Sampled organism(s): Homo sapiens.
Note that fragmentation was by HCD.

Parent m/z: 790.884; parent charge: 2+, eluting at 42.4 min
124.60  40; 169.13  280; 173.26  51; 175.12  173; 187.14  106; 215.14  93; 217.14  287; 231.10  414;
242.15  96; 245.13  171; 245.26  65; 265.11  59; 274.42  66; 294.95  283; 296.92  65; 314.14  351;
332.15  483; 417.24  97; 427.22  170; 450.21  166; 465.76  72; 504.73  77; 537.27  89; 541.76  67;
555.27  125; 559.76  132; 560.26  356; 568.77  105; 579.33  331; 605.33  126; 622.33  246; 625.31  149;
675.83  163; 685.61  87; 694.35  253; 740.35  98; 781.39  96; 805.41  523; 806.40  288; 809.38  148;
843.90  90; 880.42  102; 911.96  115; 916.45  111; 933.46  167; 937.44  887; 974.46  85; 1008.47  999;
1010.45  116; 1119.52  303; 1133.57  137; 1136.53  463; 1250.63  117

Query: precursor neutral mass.
1579.753 Da, where the mass equals 2 times (m/z − 1.00728).

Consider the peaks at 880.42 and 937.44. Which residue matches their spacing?
They sit 57.02 apart, and that matches glycine (G) (residue mass 57.02).

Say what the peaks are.
175.12 y1 +R | 579.33 y4 +FKE | 694.35 y5 +D | 809.38 y6 +D | 880.42 y7 +A | 937.44 y8 +G | 1008.47 y9 +A | 1136.53 y10 +Q | 568.77 y10^2 | 625.31 y11^2 +I | 675.83 y12^2 +T | 740.35 y13^2 +E | 231.10 b2 +TE | 332.15 b3 +T | 1119.52 y10-NH3 | 559.76 y10-H2O^2 | 560.26 y10-NH3^2 | 314.14 b3-H2O | 427.22 b4-H2O | 555.27 b5-H2O | 187.14 int(TI-CO) | 215.14 int(TI) | 242.15 int(IQ)

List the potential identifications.
TETIQAGADDFKER
Reliability: very strong, 99%

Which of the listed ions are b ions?
b2 and b3.